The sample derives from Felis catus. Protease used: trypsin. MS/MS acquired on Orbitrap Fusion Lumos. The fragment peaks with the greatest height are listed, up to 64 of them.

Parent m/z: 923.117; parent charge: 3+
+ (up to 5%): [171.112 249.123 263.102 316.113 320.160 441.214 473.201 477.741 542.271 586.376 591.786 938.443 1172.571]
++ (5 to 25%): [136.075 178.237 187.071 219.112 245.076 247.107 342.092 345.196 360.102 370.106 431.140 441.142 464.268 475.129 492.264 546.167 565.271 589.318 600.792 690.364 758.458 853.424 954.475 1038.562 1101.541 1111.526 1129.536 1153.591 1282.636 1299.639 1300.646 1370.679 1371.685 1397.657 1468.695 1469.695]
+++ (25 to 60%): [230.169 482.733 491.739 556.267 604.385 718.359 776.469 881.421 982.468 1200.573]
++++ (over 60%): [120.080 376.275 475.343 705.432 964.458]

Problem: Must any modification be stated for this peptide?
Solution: The answer is yes: a TMT 6/10/11-plex tag on the N-terminus and a TMT 6/10/11-plex tag on K20.

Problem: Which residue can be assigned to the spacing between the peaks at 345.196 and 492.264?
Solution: Subtraction gives 147.068, which matches the residue mass of phenylalanine (F) (147.068).

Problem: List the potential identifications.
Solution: [TMT6plex]-DFPEYTFAVADEDDFATEVK[TMT6plex]
Match confidence: near certain, 99%

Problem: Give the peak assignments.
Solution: F immonium (120.080) | Y immonium (136.075) | internal AV (171.112) | internal AD (187.071) | internal FA (219.112) | intact tag (230.169) | internal DE (245.076) | internal TF (249.123) | internal DF (263.102) | internal ADE (316.113) | internal TFA (320.160) | internal DED-H2O (342.092) | b(1) (345.196) | internal DED (360.102) | y(1) (376.275) | internal ADED (431.140) | a(2) (464.268) | internal DEDD (475.129) | y(2) (475.343) | b(2) (492.264) | y(3)-H2O (586.376) | b(3) (589.318) | y(3) (604.385) | a(4) (690.364) | y(4) (705.432) | b(4) (718.359) | y(5)-H2O (758.458) | y(5) (776.469) | a(5) (853.424) | b(5) (881.421) | a(6) (954.475) | b(6)-H2O (964.458) | b(6) (982.468) | y(7) (1038.562) | a(7) (1101.541) | b(7)-H2O (1111.526) | b(7) (1129.536) | y(8) (1153.591) | b(8) (1200.573) | y(9) (1282.636) | b(9) (1299.639) | b(9) isotope (1300.646) | b(10) (1370.679) | b(10) isotope (1371.685) | y(10) (1397.657) | y(11) (1468.695) | y(11) isotope (1469.695)

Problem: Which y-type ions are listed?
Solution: y1, y2, y3, y4, y5, y7, y8, y9, y10 and y11.

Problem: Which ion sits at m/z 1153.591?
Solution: m/z 1153.591 is y(8): the last 8 residues (DDFATEVK), charge 1+.